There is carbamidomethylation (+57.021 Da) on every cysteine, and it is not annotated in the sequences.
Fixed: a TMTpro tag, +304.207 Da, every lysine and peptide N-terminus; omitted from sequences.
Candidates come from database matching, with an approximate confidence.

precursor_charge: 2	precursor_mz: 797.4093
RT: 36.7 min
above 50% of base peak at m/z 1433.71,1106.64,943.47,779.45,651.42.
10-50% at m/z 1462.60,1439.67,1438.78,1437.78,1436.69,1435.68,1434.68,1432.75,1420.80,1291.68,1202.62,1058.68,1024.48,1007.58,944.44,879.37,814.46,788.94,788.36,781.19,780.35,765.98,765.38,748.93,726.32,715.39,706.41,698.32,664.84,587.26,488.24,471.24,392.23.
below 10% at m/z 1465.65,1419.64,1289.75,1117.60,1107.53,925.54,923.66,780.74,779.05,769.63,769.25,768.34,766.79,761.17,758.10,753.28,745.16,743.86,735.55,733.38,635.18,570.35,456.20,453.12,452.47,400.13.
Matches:
1. SGSDEVQVGQQR (firm, 99%)
PTMs: only the fixed ones
Elemental formula: C58[13C]7H109N19[15N]2O25
Monoisotopic mass: 1592.8079 Da
Error: -2.4 ppm
Protein's organism: Homo sapiens
Order not shown by the fragments: G2-S3, G9-Q10
Assignments:
y4	488.24
y5	587.26
y6	715.39
y7	814.46
y8	943.47
y9	1058.68
y11	1202.62
b1	392.23
b4	651.42
b6	879.37
b7	1007.58
b8	1106.64
b10	1291.68
b11	1419.64
y4-NH3	471.24
y5-NH3	570.35
y6-NH3	698.32
y8-H2O	925.54
parent-H2O++	788.36
y8 iso1	944.44
b8 iso1	1107.53

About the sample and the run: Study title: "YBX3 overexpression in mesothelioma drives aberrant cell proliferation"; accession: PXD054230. Species: Homo sapiens. Conditions of this sample: material: cultured cells; mixed conditions: mesothelioma patient-derived cell lines 7T, 8T, 13T and healthy primary control cells. Digestion protease: trypsin. Setup: Orbitrap Fusion Lumos, CID. Expect fragment mass errors of up to 0.5 m/z.